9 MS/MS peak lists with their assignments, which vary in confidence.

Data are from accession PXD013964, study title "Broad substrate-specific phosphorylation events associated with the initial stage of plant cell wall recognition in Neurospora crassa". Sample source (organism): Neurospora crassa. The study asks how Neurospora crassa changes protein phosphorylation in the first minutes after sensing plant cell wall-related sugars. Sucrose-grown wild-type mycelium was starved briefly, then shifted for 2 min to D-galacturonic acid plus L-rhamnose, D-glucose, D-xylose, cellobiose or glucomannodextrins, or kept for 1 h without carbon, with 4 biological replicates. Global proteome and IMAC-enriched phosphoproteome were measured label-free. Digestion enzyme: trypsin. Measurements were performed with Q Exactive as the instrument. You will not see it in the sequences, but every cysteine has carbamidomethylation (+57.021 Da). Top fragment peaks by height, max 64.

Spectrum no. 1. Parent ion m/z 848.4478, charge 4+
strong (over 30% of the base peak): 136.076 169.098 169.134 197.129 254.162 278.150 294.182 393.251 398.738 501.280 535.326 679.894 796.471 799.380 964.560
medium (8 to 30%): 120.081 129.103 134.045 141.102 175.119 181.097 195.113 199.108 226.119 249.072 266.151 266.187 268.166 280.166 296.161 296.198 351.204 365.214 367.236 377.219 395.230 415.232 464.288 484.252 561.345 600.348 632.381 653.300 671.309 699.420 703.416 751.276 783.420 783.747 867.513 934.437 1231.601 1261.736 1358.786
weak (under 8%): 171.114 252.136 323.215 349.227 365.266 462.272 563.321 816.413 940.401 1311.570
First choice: none found
Observed mass: 3389.762 Da

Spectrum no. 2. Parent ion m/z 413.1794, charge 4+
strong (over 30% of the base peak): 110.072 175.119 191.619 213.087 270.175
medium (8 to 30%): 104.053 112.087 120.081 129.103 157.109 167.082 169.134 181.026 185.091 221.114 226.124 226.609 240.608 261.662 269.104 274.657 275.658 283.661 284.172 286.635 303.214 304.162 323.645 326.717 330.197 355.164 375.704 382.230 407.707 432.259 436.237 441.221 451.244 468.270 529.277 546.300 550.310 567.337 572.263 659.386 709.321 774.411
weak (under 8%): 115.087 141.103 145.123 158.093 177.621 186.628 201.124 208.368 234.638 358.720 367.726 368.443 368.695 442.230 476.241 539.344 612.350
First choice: unidentified
Observed mass: 1648.688 Da

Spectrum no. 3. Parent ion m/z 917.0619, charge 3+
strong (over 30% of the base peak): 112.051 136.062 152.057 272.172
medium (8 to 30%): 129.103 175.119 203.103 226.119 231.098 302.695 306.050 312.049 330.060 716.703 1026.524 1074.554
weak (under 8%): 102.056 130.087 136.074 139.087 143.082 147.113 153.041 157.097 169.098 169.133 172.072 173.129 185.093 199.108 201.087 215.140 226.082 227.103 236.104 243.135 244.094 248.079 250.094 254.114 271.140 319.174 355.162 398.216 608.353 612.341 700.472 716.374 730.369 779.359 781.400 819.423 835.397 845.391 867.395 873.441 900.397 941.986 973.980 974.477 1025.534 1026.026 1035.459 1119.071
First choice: unassigned
Observed mass: 2748.164 Da

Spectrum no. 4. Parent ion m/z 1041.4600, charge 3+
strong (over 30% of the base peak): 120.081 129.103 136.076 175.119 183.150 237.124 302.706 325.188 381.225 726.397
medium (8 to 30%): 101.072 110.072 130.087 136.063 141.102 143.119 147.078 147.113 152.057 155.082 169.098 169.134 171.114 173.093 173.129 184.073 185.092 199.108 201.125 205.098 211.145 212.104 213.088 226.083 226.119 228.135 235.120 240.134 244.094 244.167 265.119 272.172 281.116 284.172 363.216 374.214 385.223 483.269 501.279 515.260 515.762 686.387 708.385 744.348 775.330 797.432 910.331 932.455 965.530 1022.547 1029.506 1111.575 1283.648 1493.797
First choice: no peptide assigned
Observed mass: 3121.358 Da

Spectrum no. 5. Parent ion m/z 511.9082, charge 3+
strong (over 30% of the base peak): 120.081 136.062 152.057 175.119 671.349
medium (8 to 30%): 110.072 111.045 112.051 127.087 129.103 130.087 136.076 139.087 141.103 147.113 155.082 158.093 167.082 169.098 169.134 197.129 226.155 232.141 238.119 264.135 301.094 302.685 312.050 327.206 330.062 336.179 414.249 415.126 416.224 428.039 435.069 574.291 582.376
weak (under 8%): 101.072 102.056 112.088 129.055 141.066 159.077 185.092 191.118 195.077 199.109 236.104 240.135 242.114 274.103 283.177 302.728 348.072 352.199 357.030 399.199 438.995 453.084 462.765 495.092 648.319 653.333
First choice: no peptide assigned
Observed mass: 1532.703 Da

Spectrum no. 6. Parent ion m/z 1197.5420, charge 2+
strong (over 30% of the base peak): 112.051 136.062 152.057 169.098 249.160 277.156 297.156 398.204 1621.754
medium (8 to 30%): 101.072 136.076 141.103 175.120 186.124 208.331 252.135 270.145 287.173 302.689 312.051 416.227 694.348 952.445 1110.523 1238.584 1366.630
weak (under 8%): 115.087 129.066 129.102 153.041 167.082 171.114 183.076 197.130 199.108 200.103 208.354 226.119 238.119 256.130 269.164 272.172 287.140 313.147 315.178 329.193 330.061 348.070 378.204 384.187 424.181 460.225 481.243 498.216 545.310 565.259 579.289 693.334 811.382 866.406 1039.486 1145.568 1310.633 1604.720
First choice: no reliable match
Observed mass: 2393.069 Da

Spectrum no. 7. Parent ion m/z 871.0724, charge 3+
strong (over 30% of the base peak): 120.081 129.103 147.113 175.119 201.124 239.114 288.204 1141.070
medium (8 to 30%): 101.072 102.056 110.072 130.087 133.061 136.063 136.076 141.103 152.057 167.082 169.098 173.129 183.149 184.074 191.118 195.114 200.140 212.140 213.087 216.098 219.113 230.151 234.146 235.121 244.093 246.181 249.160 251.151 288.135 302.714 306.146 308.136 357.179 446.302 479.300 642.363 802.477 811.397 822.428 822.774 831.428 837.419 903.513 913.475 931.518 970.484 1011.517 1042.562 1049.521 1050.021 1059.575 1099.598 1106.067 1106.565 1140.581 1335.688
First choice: no peptide assigned
Observed mass: 2610.195 Da

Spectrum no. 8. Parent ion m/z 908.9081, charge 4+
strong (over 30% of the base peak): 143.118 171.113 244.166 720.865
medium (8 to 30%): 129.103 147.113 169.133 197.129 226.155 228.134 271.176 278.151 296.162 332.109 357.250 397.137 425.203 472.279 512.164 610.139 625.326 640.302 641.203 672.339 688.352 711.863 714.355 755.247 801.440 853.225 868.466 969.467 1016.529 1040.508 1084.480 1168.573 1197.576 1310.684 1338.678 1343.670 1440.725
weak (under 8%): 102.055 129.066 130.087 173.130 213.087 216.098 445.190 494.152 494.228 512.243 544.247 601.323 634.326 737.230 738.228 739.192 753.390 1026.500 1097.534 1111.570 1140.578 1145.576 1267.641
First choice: no confident match
Observed mass: 3631.603 Da

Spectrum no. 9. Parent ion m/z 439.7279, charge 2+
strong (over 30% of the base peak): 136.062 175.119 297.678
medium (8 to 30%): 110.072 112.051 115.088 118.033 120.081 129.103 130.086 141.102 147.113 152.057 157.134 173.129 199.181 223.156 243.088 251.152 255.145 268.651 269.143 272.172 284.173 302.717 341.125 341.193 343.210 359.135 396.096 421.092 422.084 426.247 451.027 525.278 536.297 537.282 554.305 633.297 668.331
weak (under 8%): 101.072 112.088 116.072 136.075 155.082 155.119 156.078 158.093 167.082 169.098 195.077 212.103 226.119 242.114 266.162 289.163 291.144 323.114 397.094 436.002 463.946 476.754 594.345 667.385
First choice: LLQT[Phospho]PAR (fairly high)
Explained intensity: 19%
Bond coverage: 3 of 6
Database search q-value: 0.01
Observed mass: 877.441 Da
Order not shown by the fragments: L1-T4
Assigned peaks: y1 175.119 | y3 343.210 | b5 633.297 | y1-NH3 158.093 | y4-H3PO4 426.247 | y5-H3PO4 554.305 | y6-H3PO4 667.385 | a2 199.181 | immonium Q 101.072 | immonium R-NH3 112.088